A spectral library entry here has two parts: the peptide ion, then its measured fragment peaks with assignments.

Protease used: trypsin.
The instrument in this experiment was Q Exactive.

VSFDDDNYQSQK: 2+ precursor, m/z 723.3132
103.055 143
111.092 159
114.092 140
120.081 10000 "immonium F"
129.103 803 "y1-H2O"
130.087 620 "y1-NH3"
136.076 260 "immonium Y"
141.102 109
142.123 112
147.113 1272 "y1"
157.134 138
159.113 2681 "a2"
169.097 301 "b2-H2O"
171.149 842
185.129 155
187.108 2289 "b2"
187.144 122
198.087 108 "internal-QS-H2O"
199.144 1049
204.154 104
204.159 1091
204.168 131
207.113 2734 "internal-SF-CO"
216.098 396 "internal-QS"
217.098 612 "internal-SF-H2O"
235.108 1335 "internal-SF"
240.134 146
257.161 159 "y2-H2O"
258.145 705 "y2-NH3"
263.103 945 "internal-FD"
275.172 473 "y2"
292.129 116 "internal-YQ"
304.330 250
316.165 466 "b3-H2O"
346.088 155 "internal-DDD"
350.135 617 "internal-SFD"
362.204 2030 "y3"
378.131 163 "internal-FDD"
443.251 133
448.204 125
460.131 142 "internal-DDDN"
472.252 397 "y4-H2O"
473.235 563 "y4-NH3"
490.262 1093 "y4"
493.156 129 "internal-FDDD"
519.242 315
562.177 116
623.194 286
653.327 742 "y5"
750.340 147 "y6-NH3"
767.370 806 "y6"
805.333 140
882.396 948 "y7"
904.402 263
997.423 1316 "y8"
1033.441 120
1095.423 349 "y9-NH3"
1112.450 2500 "y9"
1134.490 320
1242.490 122 "y10-NH3"
1247.577 220
1259.520 1020 "y10"
1329.540 150
1346.551 656 "y11"
Confidence: near certain

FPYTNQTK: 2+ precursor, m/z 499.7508
70.066 10000 "immonium P"
72.082 2063
72.169 137
72.798 148
74.061 643 "immonium T"
84.045 543 "immonium Q-NH3"
84.082 1398 "immonium K-NH3"
86.097 1917
87.056 179 "immonium N"
89.072 244
89.874 150
100.758 187
101.072 482 "immonium Q"
110.072 989
113.746 240
115.087 152
117.445 136
120.081 9170 "immonium F"
122.082 294
129.103 1461 "y1-H2O"
130.086 1002 "y1-NH3"
136.076 1687 "immonium Y"
145.097 156
147.113 1188 "y1"
164.226 146
171.149 1160
175.119 212
187.145 148
193.053 247
199.144 550
200.103 142
203.066 149
204.432 198
204.438 1708
204.444 267
204.447 446
204.451 156
217.134 1847 "a2"
225.025 191
233.129 2247 "internal-PY-CO"
243.109 172 "internal-NQ"
244.165 222
245.129 826 "b2"
248.161 460 "y2"
261.124 670 "internal-PY"
321.924 154
337.027 149
344.157 149 "internal-TNQ"
376.219 180 "y3"
379.201 144
426.217 520 "y7(2+)"
441.766 136
490.263 840 "y4"
573.299 140 "y5-H2O"
574.283 170 "y5-NH3"
591.310 2671 "y5"
602.328 212
608.901 150
701.395 138
736.362 283 "y6-H2O"
754.374 2949 "y6"
799.367 182
826.086 157
851.426 1232 "y7"
Confidence: near certain

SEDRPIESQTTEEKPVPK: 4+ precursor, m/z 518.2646
147.113 1237 "y1"
149.045 2375
153.066 226
154.050 1786
167.056 1593
169.134 304
171.077 1779
175.108 232
175.119 2117
181.061 1545
183.149 222
185.092 898
189.087 3647 "a2"
198.088 1576
199.072 1571 "b2-H2O"
216.098 2810
217.082 1964 "b2"
221.085 276
223.064 522
225.043 189
226.155 1294 "y2-H2O"
227.139 183 "y2-NH3"
231.098 255
239.095 706
240.134 643
244.166 4939 "y2"
255.109 326
258.145 689
267.109 229
274.188 1243
276.155 197
281.051 1729
299.062 10000
309.119 1230
325.223 561 "y3-H2O"
327.130 593
343.233 206 "y3"
344.976 1587
359.029 1401
373.256 1137
415.037 2133
432.173 246
440.287 1235 "y4"
444.293 1118
454.263 239 "internal-EKPV"
454.279 532
482.272 584 "internal-DRPI"
488.210 762 "b4"
568.381 309 "y5"
604.324 1683
611.316 1014
670.351 213 "a6"
684.355 241
691.356 4124
697.424 536 "y6"
698.346 695 "b6"
801.403 184
802.386 736
819.414 503
826.403 552
826.466 593 "y7"
827.391 711 "b7"
927.515 806 "y8"
1028.561 743 "y9"
Confidence: near certain